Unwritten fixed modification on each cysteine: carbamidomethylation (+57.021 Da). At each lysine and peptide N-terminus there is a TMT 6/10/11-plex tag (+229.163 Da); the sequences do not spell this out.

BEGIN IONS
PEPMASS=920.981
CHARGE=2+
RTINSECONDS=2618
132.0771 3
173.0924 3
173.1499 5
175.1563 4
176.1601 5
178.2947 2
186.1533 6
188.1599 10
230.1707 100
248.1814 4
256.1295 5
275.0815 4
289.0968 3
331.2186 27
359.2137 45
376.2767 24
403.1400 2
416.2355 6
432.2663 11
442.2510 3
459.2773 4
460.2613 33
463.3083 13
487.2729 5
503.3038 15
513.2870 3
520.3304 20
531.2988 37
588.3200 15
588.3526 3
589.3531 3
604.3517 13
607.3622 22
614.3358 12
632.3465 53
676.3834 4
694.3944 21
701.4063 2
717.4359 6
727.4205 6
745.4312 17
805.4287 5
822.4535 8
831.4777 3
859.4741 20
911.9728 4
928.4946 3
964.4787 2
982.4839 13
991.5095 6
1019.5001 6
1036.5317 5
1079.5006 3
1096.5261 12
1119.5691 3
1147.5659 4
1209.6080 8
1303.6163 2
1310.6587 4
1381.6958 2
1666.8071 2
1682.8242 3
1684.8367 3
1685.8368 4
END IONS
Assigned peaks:
* 376.2767 = y1 +K
* 463.3083 = y2 +S
* 520.3304 = y3 +G
* 607.3622 = y4 +S
* 694.3944 = y5 +S
* 822.4535 = y6 +Q
* 982.4839 = y7 +C
* 1096.5261 = y8 +N
* 1209.6080 = y9 +L
* 1310.6587 = y10 +T
* 1381.6958 = y11 +A
* 359.2137 = b1 +E
* 460.2613 = b2 +T
* 531.2988 = b3 +A
* 632.3465 = b4 +T
* 745.4312 = b5 +L
* 859.4741 = b6 +N
* 1019.5001 = b7 +C
* 1147.5659 = b8 +Q
* 589.3531 = y4-H2O
* 676.3834 = y5-H2O
* 805.4287 = y6-NH3
* 964.4787 = y7-H2O
* 1079.5006 = y8-NH3
* 442.2510 = b2-H2O
* 513.2870 = b3-H2O
* 614.3358 = b4-H2O
* 727.4205 = b5-H2O
* 1303.6163 = b10-H2O
* 331.2186 = a1
* 432.2663 = a2
* 503.3038 = a3
* 604.3517 = a4
* 717.4359 = a5
* 831.4777 = a6
* 991.5095 = a7
* 1119.5691 = a8
* 911.9728 = precursor-H2O²⁺
* 173.0924 = int TA
* 275.0815 = int NC
* 289.0968 = int CQ
* 403.1400 = int NCQ
* 230.1707 = cleaved tag
Suggested sequence: ETATLNCQSSGSK (near certain, 99%)
Modifications: only the fixed ones
Elemental formula: C69[13C]8H131N19[15N]2O28S
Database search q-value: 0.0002
From protein: Cell adhesion molecule 3 (Cadm3, Q99N28)
Position in protein: 144-156
Organism: Mus musculus
Stretches of unproven order: none

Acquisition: Organism of origin: Mus musculus. Recorded for this sample: material: spinal cord, Triton X-100 insoluble fraction; extract: 0.5% Triton X-100 insoluble fraction. Digest: trypsin. Measurements were performed with Orbitrap Fusion Lumos as the instrument.